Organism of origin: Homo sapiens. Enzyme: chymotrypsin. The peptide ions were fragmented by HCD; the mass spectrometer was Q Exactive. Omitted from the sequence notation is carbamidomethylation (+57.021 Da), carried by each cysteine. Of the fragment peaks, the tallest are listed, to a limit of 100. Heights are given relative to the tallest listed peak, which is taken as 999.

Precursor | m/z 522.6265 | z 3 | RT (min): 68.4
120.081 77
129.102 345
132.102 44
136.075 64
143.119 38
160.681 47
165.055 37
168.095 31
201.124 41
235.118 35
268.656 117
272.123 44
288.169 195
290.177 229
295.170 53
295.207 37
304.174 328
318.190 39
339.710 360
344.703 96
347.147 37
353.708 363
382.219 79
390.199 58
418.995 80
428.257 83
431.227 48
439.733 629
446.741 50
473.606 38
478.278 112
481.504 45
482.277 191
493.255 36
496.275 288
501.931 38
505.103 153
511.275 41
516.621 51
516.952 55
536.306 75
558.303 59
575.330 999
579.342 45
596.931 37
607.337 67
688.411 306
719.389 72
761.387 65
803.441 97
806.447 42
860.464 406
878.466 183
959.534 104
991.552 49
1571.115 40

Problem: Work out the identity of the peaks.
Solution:
- 478.278: y4
- 575.330: y5 +P
- 288.169: y5^2
- 688.411: y6 +I
- 803.441: y7 +D
- 860.464: y8 +G
- 959.534: y9 +V
- 536.306: b5
- 268.656: b5^2
- 607.337: b6 +A
- 304.174: b6^2
- 353.708: b7^2 +V
- 382.219: b8^2 +G
- 878.466: b9 +D
- 439.733: b9^2
- 991.552: b10 +I
- 496.275: b10^2
- 558.303: y5-NH3
- 295.170: b6-H2O^2
- 344.703: b7-H2O^2
- 516.621: parent-H2O^3
- 516.952: parent-NH3^3
- 272.123: int(VGD)
- 120.081: immonium F

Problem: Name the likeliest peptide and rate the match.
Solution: {"GRKGHAVGDIPGVRF": 0.99}